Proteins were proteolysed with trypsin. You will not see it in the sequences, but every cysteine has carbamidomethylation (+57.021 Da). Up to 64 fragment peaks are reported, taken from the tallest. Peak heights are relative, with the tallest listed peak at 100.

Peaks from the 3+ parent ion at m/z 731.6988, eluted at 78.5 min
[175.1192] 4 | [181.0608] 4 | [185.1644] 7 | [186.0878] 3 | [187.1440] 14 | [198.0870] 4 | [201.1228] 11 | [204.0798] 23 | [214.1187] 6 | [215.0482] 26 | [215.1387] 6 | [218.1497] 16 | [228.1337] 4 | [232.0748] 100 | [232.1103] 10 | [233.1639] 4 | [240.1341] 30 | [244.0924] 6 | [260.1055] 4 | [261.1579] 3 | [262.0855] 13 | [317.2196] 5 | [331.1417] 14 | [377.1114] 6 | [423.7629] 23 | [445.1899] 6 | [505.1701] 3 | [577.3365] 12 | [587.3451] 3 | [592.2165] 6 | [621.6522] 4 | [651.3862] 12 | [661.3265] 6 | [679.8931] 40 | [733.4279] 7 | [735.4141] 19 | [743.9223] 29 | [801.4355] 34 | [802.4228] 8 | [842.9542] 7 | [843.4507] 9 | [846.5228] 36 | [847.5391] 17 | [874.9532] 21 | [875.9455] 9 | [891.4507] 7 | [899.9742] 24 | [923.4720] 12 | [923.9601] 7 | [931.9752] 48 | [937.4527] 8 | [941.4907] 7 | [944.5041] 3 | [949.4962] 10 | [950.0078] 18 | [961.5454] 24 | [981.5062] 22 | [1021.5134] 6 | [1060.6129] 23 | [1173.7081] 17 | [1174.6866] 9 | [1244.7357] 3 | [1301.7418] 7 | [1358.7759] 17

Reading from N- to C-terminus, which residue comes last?
Lysine (K)

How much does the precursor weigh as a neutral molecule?
2192.075 Da, obtained as 3 × (m/z − 1.00728).

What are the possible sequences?
ACVNM[Oxidation]DQGGAIVDLRPYVAK
Confidence: firm, 99%

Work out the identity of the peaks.
186.0878	int(QG)
201.1228	y2-17
204.0798	a2
214.1187	int(VN)
218.1497	y2
232.0748	b2
232.1103	int(CV-28)
244.0924	int(DQ)
260.1055	int(CV)
262.0855	int(NM[Oxidation])
317.2196	y3
331.1417	b3
377.1114	int(NM[Oxidation]D)
423.7629	y7^2
445.1899	b4
505.1701	int(NM[Oxidation]DQ)
577.3365	y5
587.3451	y10^2
592.2165	b5
621.6522	y17^3
651.3862	y12^2
679.8931	y13^2
733.4279	y6
735.4141	y14-17^2
743.9223	y14^2
801.4355	y15^2
842.9542	y16-64^2
843.4507	y16-64^2 isotope
846.5228	y7
874.9532	y16^2
899.9742	y17-64^2
923.4720	y17-17^2
931.9752	y17^2
961.5454	y8
981.5062	y18^2
1060.6129	y9
1173.7081	y10
1244.7357	y11
1301.7418	y12
1358.7759	y13